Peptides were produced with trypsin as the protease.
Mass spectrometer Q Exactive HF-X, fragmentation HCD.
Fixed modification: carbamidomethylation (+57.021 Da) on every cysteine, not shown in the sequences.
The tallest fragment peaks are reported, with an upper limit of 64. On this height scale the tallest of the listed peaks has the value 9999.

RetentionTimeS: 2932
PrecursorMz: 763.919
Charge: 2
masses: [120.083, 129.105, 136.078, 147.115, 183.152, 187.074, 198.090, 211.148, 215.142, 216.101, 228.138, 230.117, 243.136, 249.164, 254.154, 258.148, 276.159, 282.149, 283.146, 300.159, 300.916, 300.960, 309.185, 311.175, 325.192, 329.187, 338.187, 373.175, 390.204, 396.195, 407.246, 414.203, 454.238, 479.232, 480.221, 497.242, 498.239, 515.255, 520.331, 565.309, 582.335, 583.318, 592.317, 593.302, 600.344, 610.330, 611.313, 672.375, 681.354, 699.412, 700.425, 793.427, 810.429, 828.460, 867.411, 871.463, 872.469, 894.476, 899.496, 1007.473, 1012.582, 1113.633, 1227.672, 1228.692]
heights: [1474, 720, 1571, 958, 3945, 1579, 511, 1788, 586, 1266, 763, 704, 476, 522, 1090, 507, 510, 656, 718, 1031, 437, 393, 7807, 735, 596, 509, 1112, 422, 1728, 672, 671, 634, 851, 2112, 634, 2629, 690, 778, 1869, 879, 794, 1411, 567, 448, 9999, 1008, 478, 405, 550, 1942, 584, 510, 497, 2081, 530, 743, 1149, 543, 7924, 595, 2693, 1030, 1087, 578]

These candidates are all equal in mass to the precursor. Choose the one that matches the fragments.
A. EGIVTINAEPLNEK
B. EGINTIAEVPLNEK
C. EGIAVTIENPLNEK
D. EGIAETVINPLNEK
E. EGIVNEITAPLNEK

The answer is B. Number of matched b and y ions: 7 for A, 14 for B, 7 for C, 7 for D and 7 for E.

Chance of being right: 0.99
Matched peaks: 129.105 = y1-H2O, 147.115 = y1, 183.152 = int PL-CO, 187.074 = b2, 198.090 = int NT-H2O, 211.148 = int PL, 215.142 = int TI, 216.101 = int NT, 228.138 = int IN, 258.148 = y2-H2O, 276.159 = y2, 282.149 = b3-H2O, 300.159 = b3, 311.175 = int INT-H2O, 325.192 = int PLN, 329.187 = int INT, 373.175 = y3-NH3, 390.204 = y3, 396.195 = b4-H2O, 414.203 = b4, 454.238 = int PLNE, 497.242 = b5-H2O, 515.255 = b5, 582.335 = y5-H2O, 583.318 = y5-NH3, 600.344 = y5, 610.330 = b6-H2O, 611.313 = b6-NH3, 699.412 = y6, 828.460 = y7, 899.496 = y8, 1012.582 = y9, 1113.633 = y10, 1227.672 = y11